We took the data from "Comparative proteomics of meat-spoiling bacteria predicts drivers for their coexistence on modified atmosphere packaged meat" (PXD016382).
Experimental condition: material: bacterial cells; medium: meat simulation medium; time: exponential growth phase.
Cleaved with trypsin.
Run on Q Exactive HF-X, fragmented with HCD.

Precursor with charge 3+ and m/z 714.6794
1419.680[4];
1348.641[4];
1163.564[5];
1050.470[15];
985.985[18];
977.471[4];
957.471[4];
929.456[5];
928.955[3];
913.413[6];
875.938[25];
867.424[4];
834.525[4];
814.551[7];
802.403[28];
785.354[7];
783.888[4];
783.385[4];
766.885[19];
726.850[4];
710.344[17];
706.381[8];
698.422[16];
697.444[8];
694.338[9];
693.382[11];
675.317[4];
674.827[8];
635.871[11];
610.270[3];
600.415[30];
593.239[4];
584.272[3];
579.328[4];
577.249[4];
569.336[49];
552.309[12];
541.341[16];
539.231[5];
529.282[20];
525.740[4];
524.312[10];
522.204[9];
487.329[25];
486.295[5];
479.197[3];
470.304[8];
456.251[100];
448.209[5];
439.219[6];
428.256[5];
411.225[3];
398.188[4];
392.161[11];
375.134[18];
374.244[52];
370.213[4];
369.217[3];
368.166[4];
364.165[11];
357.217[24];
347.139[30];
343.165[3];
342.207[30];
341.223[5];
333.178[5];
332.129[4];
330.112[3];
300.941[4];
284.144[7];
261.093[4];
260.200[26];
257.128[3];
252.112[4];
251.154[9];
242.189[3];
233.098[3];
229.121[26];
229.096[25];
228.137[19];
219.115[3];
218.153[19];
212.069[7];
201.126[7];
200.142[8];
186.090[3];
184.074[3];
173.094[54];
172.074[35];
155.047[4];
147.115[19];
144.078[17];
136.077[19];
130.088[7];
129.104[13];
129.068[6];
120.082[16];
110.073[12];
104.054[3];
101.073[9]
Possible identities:
1) [Carbamyl]-QGYFALANAIHQAHEDDAK | medium
Assigned peaks: imm(Q) at 101.073; imm(H) at 110.073; imm(F) at 120.082; y1-H2O at 129.104; y1-NH3 at 130.088; imm(Y) at 136.077; a1 at 144.078; y1 at 147.115; b1 at 172.074; y2-H2O at 200.142; y2-NH3 at 201.126; b2-NH3 at 212.069; y2 at 218.153; b2 at 229.096; ANA internal at 257.128; y3 at 333.178; a3 at 364.165; GYF internal at 368.166; ALAN internal at 370.213; b3-NH3 at 375.134; b3 at 392.161; y4 at 448.209; b4-NH3 at 522.204; y9++ at 525.740; b4 at 539.231; y5 at 577.249; b5-NH3 at 593.239; b5 at 610.270; y12++ at 674.827; y13++ at 710.344; y14++ at 766.885; y7 at 785.354; y15++ at 802.403; y16-NH3++ at 867.424; y16++ at 875.938; y8 at 913.413; y17++ at 957.471; y18-NH3++ at 977.471; y18++ at 985.985; y9 at 1050.470; y10 at 1163.564; y12 at 1348.641; y13 at 1419.680